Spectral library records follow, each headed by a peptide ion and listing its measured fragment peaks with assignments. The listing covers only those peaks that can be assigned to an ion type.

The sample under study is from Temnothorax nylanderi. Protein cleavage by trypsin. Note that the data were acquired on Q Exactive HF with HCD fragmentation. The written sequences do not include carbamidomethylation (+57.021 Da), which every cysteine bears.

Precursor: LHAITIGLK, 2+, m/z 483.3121
[
110.071 [82] [immonium H],
129.103 [95] [y1-H2O],
130.086 [40] [y1-NH3],
147.113 [51] [y1],
223.155 [39] [a2],
251.150 [100] [b2],
286.177 [9] [internal-AIT],
317.219 [31] [y3],
322.187 [26] [b3],
426.769 [67] [y8^2],
531.350 [15] [y5],
644.434 [15] [y6],
715.472 [74] [y7]
]
Confidence in the match: almost certain, 99%

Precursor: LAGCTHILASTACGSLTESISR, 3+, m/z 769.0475
[
175.120 [37] [y1],
185.128 [14] [b2],
262.151 [20] [y2],
446.738 [12] [y8^2],
462.265 [15] [y4],
591.306 [39] [y5],
640.293 [24] [b6],
692.363 [91] [y6],
753.372 [44] [b7],
805.445 [44] [y7],
866.452 [34] [b8],
892.475 [34] [y8],
937.494 [18] [b9],
949.501 [100] [y9],
1006.512 [17] [b10-H2O],
1024.516 [15] [b10],
1109.528 [57] [y10],
1178.595 [28] [b12-H2O],
1180.560 [35] [y11]
]
Confidence in the match: almost certain, 99%

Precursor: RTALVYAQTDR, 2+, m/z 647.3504
[
136.076 [24] [immonium Y],
175.119 [100] [y1],
541.348 [16] [b5],
590.296 [16] [y5],
638.341 [21] [precursor-H2O^2],
638.838 [80] [precursor-NH3^2],
753.368 [17] [y6],
775.458 [17] [b7],
1036.541 [13] [y9],
1119.591 [30] [b10],
1137.602 [19] [y10]
]
Confidence in the match: almost certain, 99%